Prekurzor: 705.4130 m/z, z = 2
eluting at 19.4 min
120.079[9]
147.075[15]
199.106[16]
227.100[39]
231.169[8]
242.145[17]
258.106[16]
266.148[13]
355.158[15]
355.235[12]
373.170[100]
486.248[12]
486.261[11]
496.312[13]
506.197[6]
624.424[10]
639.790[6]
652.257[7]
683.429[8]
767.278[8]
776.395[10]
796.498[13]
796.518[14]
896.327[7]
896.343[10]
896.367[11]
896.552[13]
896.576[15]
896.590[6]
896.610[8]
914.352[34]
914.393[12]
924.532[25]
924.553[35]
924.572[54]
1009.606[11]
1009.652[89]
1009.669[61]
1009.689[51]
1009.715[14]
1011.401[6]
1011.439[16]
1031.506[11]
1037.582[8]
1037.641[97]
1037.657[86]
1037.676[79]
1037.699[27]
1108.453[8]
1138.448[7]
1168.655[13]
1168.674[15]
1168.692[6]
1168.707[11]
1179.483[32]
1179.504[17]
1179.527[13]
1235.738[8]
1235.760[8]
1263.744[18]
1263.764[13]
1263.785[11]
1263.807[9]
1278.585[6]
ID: LQLLRTAQLPEQ
Match confidence: near certain
Mods: none; Calculated monoisotopic mass: 1408.8038 Da; Intensity explained: 38%; Neutral mass: 1408.811 Da; Residues whose order the peaks leave open: L1-Q2, L4-R5, T6-A7, P10-E11
Assignments:
mz,ion
373.170,y3
1037.641,b9
1009.652,a9
924.572,b8
1263.744,b11
242.145,b2
258.106,y2-H2O
355.158,y3-H2O
896.576,a8
1168.674,y10
147.075,y1
796.498,b7
355.235,b3
486.261,y4
624.424,b5
1235.760,a11
1037.582,y9-H2O
Likely also present: FPNHACEDPPAVL, charge 2, m/z 705.33; its peaks: y2 231.169, y5 496.312, b8 914.352, b9 1011.401, b10 1108.453, b11 1179.483

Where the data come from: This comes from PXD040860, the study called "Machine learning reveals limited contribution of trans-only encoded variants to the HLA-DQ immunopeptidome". The sample was sourced from Homo sapiens. Sample details: run type: fraction series; strain: IHW09060; material: HLA-homozygous B lymphoblastoid cells; medium: RPMI with 15% fetal bovine serum and sodium pyruvate; extract: HLA-DQ-bound peptides (SPVL3 antibody affinity eluate); fraction: RP-HPLC fraction 21. Take into account that no protease digestion was applied to these peptides. Recorded on TripleTOF 5600.